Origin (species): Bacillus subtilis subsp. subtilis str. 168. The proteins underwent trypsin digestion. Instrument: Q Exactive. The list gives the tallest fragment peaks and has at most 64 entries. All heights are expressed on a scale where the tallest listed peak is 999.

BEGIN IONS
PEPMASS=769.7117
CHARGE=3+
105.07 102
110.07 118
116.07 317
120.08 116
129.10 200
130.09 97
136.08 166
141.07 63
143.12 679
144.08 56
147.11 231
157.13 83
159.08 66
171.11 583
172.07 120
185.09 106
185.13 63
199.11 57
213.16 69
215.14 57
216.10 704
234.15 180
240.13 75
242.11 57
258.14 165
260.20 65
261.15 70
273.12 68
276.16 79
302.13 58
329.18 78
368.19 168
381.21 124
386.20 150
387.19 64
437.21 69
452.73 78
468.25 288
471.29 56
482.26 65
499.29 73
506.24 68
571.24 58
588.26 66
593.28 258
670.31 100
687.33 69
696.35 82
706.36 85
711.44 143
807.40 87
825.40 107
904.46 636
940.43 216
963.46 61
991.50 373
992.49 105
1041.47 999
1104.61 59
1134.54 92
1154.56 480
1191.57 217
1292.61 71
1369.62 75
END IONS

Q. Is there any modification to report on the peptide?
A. Yes, the peptide has methylation on E14.

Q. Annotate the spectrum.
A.
  904.46 y8+
  991.50 y9+
  593.28 y5+
  147.11 y1+
  1191.57 y11+
  129.10 y1-H2O+
  258.14 y2-H2O+
  172.07 b2+
  670.31 b7-NH3+
  130.09 y1-NH3+
  1134.54 y10+
  807.40 y7+
  706.36 y6+
  276.16 y2+
  329.18 int VAGT
  452.73 y8++
  1292.61 y12+
  687.33 b7+
  506.24 y4+
  273.12 b3+
  588.26 b6+
  387.19 y3-H2O+
  302.13 int TGE[+14.0157]
  571.24 b6-NH3+
  144.08 a2+

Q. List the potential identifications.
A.
#1 NGTDSLVVAGTTGE[+14.0157]SPTLSTEEK, fairly confident

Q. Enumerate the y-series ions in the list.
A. y1, y2, y4, y5, y6, y7, y8, y9, y10, y11 and y12.

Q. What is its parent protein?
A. 4-hydroxy-tetrahydrodipicolinate synthase (dapA, Q04796), residues 35 to 57.